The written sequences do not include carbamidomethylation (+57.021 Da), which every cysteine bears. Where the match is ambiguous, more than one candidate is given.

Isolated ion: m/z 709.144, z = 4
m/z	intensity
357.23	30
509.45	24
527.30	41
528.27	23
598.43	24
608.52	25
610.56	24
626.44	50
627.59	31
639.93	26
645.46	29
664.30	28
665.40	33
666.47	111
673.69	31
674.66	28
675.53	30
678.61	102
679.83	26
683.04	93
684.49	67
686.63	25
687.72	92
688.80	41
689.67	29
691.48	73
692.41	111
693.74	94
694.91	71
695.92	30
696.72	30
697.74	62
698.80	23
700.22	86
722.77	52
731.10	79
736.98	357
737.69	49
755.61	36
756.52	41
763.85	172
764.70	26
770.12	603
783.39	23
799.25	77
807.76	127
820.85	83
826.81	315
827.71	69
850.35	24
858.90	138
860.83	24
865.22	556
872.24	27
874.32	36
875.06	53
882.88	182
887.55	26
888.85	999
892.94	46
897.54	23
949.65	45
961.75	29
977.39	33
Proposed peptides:
1. GLADGLVSGAAHSTADTVRPALQIIK[Carbamyl]TK, more likely than not
2. GLADGLVSGAAHSTADTVRPALQIIKTK[Carbamyl], less likely
Annotated peaks (first sequence):
m/z 645.46: y5
m/z 736.98: y21 3+
m/z 807.76: y23 3+
m/z 826.81: y24 3+
m/z 865.22: y25 3+
m/z 888.85: y26 3+
m/z 357.23: b4
m/z 527.30: b6
m/z 626.44: b7
m/z 687.72: b22 3+
m/z 763.85: y13 2+ or y22-H2O 3+
m/z 770.12: y22 3+ or b9

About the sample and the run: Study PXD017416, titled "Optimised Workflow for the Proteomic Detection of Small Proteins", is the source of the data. The sample was taken from Bacillus subtilis subsp. subtilis str. 168. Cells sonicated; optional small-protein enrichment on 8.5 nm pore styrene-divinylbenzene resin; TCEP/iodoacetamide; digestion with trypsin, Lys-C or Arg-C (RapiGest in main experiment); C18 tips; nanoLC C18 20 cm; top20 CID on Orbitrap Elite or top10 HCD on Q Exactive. Experimental condition: strain: 168 trp+; material: cells; extract: Lys-C digest; method: LTQ Orbitrap Elite, CID. Digestion was done with trypsin. Which fragmentation method? CID. Fragment tolerance: 0.5 m/z.